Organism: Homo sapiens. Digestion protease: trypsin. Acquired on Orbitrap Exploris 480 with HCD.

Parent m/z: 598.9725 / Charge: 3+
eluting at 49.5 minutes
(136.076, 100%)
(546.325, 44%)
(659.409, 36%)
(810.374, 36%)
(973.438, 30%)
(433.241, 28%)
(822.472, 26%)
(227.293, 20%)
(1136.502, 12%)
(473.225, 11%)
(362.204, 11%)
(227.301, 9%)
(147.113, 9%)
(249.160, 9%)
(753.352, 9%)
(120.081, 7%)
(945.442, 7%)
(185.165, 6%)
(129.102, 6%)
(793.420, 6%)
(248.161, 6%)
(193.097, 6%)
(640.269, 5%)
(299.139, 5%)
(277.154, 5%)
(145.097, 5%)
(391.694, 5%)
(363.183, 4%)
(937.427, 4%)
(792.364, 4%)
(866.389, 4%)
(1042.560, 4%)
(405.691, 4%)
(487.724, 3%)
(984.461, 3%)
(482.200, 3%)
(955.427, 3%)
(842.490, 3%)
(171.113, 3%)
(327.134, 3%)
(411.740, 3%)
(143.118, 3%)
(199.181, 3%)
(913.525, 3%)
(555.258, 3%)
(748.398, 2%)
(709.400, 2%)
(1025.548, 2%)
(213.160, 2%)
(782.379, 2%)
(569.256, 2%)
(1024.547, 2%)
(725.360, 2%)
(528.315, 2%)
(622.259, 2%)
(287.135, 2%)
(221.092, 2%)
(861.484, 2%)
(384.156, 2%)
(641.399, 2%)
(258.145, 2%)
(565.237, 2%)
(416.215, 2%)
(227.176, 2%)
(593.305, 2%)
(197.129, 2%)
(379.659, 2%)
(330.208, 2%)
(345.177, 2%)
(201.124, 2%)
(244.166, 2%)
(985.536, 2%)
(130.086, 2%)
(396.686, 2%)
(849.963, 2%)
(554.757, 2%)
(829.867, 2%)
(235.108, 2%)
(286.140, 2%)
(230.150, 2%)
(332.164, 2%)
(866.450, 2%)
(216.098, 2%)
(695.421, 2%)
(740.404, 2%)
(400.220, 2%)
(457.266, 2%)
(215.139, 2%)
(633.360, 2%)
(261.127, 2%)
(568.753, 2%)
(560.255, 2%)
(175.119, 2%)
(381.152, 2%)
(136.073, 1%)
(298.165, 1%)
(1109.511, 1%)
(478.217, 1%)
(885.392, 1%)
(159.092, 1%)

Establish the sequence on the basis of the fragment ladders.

Since the precursor at m/z 598.9725 has charge 3+, its neutral mass is 1793.896 Da.

y series, C-terminal residue first, counted from water plus a proton (19.018):
y1 147.113: +128.095 = K
y2 248.161: +101.048 = T
y3 362.204: +114.043 = N
y4 433.241: +71.037 = A
y5 546.325: +113.084 = L/I
y6 659.409: +113.084 = L/I
y7 822.472: +163.063 = Y
y8 985.536: +163.064 = Y
y9 1042.560: +57.024 = G
Delta (MH+ - last y): 752.34 = an unread stretch

Reading the b ions from the N-terminus, with a proton (1.007) as the start:
b? 381.152: +380.145 = an unread stretch
b? 482.200: +101.048 = T
b? 640.269: +158.069 = maybe A + S, or G + T; order not shown
b? 753.352: +113.083 = L/I
b? 810.374: +57.022 = G
b? 973.438: +163.064 = Y
b? 1136.502: +163.064 = Y

What the steps support is <380.145>T<158.069>LGYYLLANTK; they leave the rest open. Mass does not tell L from I, so L stands for either.

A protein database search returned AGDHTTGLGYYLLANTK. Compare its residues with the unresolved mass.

AGDH accounts for the 380.145 gap (calc. 380.144).
TG accounts for the 158.069 gap (calc. 158.069).
Peptide mass: 1793.895 Da (calculated).

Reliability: almost certain
Fragment matches: 129.102 (y1-H2O) | 130.086 (y1-NH3) | 136.076 (Imm-Y) | 143.118 (int. GL-CO) | 147.113 (y1) | 171.113 (int. GL) | 193.097 (int. GY-CO) | 199.181 (int. LL-CO) | 216.098 (a3) | 221.092 (int. GY) | 227.176 (int. LL) | 230.150 (y2-H2O) | 248.161 (y2) | 249.160 (int. YL-CO) | 277.154 (int. YL) | 287.135 (int. ANT) | 299.139 (int. YY-CO) | 327.134 (int. YY) | 330.208 (y6(2+)) | 345.177 (y3-NH3) | 362.204 (y3) | 381.152 (b4) | 384.156 (int. GYY) | 396.686 (b9-H2O(2+)) | 400.220 (int. LANT) | 405.691 (b9(2+)) | 411.740 (y7(2+)) | 416.215 (y4-NH3) | 433.241 (y4) | 478.217 (b10-H2O(2+)) | 482.200 (b5) | 528.315 (y5-H2O) | 546.325 (y5) | 565.237 (b6-H2O) | 568.753 (b11(2+)) | 622.259 (b7-H2O) | 640.269 (b7) | 641.399 (y6-H2O) | 659.409 (y6) | 725.360 (a8) | 753.352 (b8) | 782.379 (a9) | 792.364 (b9-H2O) | 810.374 (b9) | 822.472 (y7) | 945.442 (a10) | 955.427 (b10-H2O) | 973.438 (b10) | 985.536 (y8) | 1024.547 (y9-H2O) | 1025.548 (y9-H2O iso1) | 1042.560 (y9) | 1136.502 (b11)